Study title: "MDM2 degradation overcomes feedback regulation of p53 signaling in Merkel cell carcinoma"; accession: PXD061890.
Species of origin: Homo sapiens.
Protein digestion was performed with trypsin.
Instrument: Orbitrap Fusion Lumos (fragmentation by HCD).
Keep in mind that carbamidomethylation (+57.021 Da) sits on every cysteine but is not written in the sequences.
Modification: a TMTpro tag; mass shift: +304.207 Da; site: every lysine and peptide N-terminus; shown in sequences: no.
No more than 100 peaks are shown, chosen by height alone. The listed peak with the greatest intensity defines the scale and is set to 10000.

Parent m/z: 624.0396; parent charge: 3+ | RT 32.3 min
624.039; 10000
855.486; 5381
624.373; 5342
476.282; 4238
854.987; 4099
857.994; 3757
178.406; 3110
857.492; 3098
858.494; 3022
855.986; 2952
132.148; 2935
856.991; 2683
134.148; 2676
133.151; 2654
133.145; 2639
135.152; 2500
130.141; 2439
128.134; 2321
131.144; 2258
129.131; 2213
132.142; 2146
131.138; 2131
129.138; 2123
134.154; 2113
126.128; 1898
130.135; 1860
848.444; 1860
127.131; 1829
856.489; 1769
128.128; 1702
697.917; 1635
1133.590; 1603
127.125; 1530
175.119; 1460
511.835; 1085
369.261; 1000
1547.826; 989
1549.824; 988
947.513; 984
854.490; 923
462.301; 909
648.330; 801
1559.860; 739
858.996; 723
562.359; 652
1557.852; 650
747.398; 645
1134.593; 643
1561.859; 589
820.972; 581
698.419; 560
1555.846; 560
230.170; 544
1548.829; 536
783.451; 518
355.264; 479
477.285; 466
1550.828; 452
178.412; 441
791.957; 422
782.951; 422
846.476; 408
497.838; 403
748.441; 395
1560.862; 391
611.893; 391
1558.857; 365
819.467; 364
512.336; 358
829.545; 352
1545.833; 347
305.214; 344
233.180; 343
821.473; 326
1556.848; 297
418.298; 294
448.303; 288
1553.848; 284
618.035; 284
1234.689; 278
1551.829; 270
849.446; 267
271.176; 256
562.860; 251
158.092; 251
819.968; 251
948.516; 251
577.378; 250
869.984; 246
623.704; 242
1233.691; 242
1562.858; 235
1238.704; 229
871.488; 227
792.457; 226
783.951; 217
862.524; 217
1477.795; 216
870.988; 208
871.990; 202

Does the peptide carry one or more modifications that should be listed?
No modification to report.

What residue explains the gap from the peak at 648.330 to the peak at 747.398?
Measured gap 99.068 versus residue mass 99.068: a match to valine (V).

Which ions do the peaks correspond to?
y1 +R = 175.12, y4 +TSL = 476.28, y6 +GD = 648.33, y7 +V = 747.40, y8 +T = 848.44, y9 +V = 947.51, y10 +W = 1133.59, b1++ +K = 369.26, b2++ +W = 462.30, b3++ +V = 511.84, b4++ +T = 562.36, b5++ +V = 611.89, b7++ +GD = 697.92, b8++ +T = 748.44, b9++ +S = 791.96, y1-NH3 = 158.09, y2-NH3 = 271.18, b9-H2O++ = 782.95, parent-H2O+++ = 618.04, parent+++ = 624.04, tag ion = 305.21, tag reporter = 126.13, tag reporter = 127.13, tag reporter = 127.13, tag reporter = 128.13, tag reporter = 128.13, tag reporter = 129.13, tag reporter = 129.14, tag reporter = 130.14, tag reporter = 130.14, tag reporter = 131.14, tag reporter = 131.14, tag reporter = 132.14, tag reporter = 132.15, tag reporter = 133.15, tag reporter = 133.15, tag reporter = 134.15, tag reporter = 134.15, tag reporter = 135.15, y4 isotope = 477.29, b3++ isotope = 512.34, b4++ isotope = 562.86, parent+++ isotope = 624.37, b7++ isotope = 698.42, b9-H2O++ isotope = 783.45, b9-H2O++ 2nd isotope = 783.95, b9++ isotope = 792.46, y8 isotope = 849.45, y9 isotope = 948.52, y10 isotope = 1134.59

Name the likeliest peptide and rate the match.
KWVTVGDTSLR, 99%

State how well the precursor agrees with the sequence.
With a calculated m/z of 624.0396, the error comes to 0.0 ppm.